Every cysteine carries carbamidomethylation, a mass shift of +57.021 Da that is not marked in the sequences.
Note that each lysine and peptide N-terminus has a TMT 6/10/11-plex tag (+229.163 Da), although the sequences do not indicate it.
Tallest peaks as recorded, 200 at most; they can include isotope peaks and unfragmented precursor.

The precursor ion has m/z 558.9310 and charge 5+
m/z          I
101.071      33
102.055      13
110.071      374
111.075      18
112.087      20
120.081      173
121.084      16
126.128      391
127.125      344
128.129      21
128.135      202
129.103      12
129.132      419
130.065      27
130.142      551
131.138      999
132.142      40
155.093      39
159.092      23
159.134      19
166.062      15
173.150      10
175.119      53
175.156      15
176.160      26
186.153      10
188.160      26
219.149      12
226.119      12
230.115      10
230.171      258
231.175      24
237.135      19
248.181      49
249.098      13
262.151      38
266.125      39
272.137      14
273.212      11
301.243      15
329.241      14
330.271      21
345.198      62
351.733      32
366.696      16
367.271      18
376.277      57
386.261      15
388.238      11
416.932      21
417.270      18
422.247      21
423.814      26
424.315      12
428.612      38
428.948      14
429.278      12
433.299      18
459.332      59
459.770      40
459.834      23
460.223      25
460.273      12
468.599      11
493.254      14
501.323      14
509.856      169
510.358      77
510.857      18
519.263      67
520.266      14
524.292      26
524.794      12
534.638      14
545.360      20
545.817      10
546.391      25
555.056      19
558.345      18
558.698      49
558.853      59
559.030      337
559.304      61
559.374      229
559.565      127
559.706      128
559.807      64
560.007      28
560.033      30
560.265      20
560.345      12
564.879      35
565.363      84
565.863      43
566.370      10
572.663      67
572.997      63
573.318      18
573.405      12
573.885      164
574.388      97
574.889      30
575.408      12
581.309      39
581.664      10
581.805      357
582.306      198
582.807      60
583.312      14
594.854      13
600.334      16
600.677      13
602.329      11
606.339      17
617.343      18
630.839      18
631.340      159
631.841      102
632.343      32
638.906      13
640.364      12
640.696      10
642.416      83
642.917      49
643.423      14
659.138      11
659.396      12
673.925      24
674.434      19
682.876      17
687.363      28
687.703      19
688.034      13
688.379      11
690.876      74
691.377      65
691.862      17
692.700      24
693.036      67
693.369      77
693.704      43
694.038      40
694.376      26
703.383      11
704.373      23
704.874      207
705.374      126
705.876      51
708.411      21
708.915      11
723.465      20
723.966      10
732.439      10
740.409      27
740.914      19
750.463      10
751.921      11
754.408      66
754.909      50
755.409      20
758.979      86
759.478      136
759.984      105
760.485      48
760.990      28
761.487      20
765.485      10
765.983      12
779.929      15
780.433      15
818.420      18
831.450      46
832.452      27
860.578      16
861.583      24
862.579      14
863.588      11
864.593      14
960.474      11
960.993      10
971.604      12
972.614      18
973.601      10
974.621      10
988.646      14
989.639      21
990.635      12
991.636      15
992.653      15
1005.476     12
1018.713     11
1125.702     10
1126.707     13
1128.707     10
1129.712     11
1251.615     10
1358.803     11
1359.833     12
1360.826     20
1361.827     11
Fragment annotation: 376.28 is y1 +K, 367.27 is y2++ +K, 423.81 is y3++ +I, 459.33 is y4++ +A, 1018.71 is y5 +T, 509.86 is y5++, 573.89 is y6++ +Q, 642.42 is y7++ +H, 428.61 is y7+++, 765.49 is y9++ +FV, 345.20 is b1 +N(+0.98), 460.22 is b2 +D, 459.77 is b4++ +TK, 524.29 is b5++ +E, 581.81 is b6++ +D, 631.34 is b7++ +V, 704.87 is b8++ +F, 754.41 is b9++ +V, 564.88 is y6-H2O++, 230.12 is internal-QT, 237.14 is internal-VH, 266.13 is internal-HQ, 703.38 is internal-DTKE, 101.07 is Imm-Q, 102.06 is Imm-E, 110.07 is Imm-H, 120.08 is Imm-F, 230.17 is whole tag, 126.13 is tag reporter, 127.13 is tag reporter, 128.13 is tag reporter, 128.14 is tag reporter, 129.13 is tag reporter, 130.14 is tag reporter, 131.14 is tag reporter, 111.08 is Imm-H iso1, 121.08 is Imm-F iso1, 132.14 is tag reporter iso1, 231.18 is whole tag iso1, 424.32 is y3++ iso1, 428.95 is y7+++ iso1, 459.83 is y4++ iso1, 460.27 is b4++ iso1, 510.36 is y5++ iso1, 510.86 is y5++ iso2, 524.79 is b5++ iso1, 574.39 is y6++ iso1, 574.89 is y6++ iso2, 582.31 is b6++ iso1, 582.81 is b6++ iso2, 583.31 is b6++ iso3, 631.84 is b7++ iso1, 632.34 is b7++ iso2, 642.92 is y7++ iso1, 643.42 is y7++ iso2, 705.37 is b8++ iso1, 705.88 is b8++ iso2, 754.91 is b9++ iso1, 755.41 is b9++ iso2, 765.98 is y9++ iso1
Shortlist:
1) N(+0.98)DTKEDVFVHQTAIKK - confident
Mods: deamidation on N1
Calculated monoisotopic mass: 2789.6099 Da
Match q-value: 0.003
Observed mass: 2789.619 Da

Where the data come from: This sample is of Mus musculus origin. Experimental condition: strain: C3H/10T1/2; material: cell lysate; extract: 4xS1m aptamer RNA pulldown, RNase A eluate. The sample was digested using trypsin. The measurements used LTQ Orbitrap Elite as the mass spectrometer and HCD for fragmentation.